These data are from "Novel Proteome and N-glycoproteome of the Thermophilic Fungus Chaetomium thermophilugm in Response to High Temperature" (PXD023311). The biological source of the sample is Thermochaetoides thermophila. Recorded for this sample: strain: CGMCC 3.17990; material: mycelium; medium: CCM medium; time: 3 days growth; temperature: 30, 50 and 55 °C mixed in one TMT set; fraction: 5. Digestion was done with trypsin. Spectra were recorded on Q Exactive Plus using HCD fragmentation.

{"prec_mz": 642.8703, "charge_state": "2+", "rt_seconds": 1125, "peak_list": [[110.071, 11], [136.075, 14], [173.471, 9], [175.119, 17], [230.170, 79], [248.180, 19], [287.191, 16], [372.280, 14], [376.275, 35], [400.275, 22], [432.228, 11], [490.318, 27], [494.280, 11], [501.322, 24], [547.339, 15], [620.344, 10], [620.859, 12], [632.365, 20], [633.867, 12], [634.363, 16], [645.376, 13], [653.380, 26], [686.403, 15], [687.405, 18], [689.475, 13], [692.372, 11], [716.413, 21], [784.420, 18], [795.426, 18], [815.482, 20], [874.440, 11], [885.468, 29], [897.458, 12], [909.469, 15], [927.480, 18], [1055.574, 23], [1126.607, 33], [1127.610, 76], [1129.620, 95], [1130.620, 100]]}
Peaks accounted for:
376.275: y1 +K[TMT6plex]
490.318: y2 +N
653.380: y3 +Y
784.420: y4 +M
885.468: y5 +T
287.191: b1 +[TMT6plex]-G
400.275: b2 +L
501.322: b3 +T
632.365: b4 +M
795.426: b5 +Y
909.469: b6 +N
372.280: a2
633.867: parent-H2O^2
634.363: parent-NH3^2
136.075: imm Y
230.170: whole tag
Proposed peptides:
  [TMT6plex]-GLTMYNK[TMT6plex] | near certain
Chemical formula: C52[13C]8H99N11[15N]2O15S; Theoretical neutral mass: 1283.7313 Da; Precursor mass error: -4.1 ppm; Cleavages seen: 6 of 6; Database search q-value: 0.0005; From protein: Uncharacterized protein (CTHT_0069900, G0SHG1); Location: 371-377; Species: Chaetomium thermophilum; Precursor neutral mass: 1283.726 Da; Order not shown by the fragments: none
Apparently also in the isolation window: [TMT6plex]-STLNAVPTSHSLLK[TMT6plex] (3+), giving b4 645.376, y4 689.475, b5 716.413, b6 815.482